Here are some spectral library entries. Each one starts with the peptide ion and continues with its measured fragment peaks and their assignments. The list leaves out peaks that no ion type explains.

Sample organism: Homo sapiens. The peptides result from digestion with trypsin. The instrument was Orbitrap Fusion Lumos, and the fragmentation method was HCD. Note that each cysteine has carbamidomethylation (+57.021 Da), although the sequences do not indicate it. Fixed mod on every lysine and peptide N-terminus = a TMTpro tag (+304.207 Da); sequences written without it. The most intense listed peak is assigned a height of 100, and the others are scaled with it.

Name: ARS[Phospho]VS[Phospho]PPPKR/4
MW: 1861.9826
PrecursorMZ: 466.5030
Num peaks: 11
175.119 97 y1
266.680 80 b2^2+
301.191 97 b3-H3PO4^2+
305.215 79 intact tag
350.179 33 b3^2+
350.725 20 b4-H3PO4^2+
376.252 34 b1
401.267 28 y4^2+
434.224 53 b5-H3PO4^2+
449.793 100 y5^2+
687.447 20 y3-NH3
Estimated probability: 99%

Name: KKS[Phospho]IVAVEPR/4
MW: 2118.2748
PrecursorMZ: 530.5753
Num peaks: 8
175.119 31 y1
255.145 15 y2-NH3
272.172 100 y2
305.214 32 intact tag
506.081 13 parent-H3PO4^4+
571.319 8 y5
670.388 7 y6
852.492 9 y8-H3PO4
Estimated probability: 99%

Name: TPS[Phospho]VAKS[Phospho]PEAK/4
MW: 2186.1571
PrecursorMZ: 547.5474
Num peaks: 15
305.215 81 intact tag
374.730 9 y4^2+
378.267 9 a1
406.262 100 b1
451.320 76 y1
504.347 33 y2-H2O
522.357 82 y2
572.336 20 b3-H3PO4
587.876 11 b6-H3PO4^2+
625.392 21 y6-H3PO4^2+
633.389 26 y3-H2O
651.399 32 y3
660.910 9 y7-H3PO4^2+
671.405 26 b4-H3PO4
742.442 30 b5-H3PO4
Estimated probability: 98%

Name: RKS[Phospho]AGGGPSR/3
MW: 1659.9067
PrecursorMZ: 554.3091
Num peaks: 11
112.087 4 R-NH3 immonium
175.119 19 y1
305.215 4 intact tag
433.315 4 a1
461.316 4 b1
481.824 9 b3-H3PO4^2+
521.651 100 parent-H3PO4^3+
530.269 6 y6
551.819 3 y9-H3PO4^2+
601.306 11 y7
670.327 6 y8-H3PO4
Estimated probability: 99%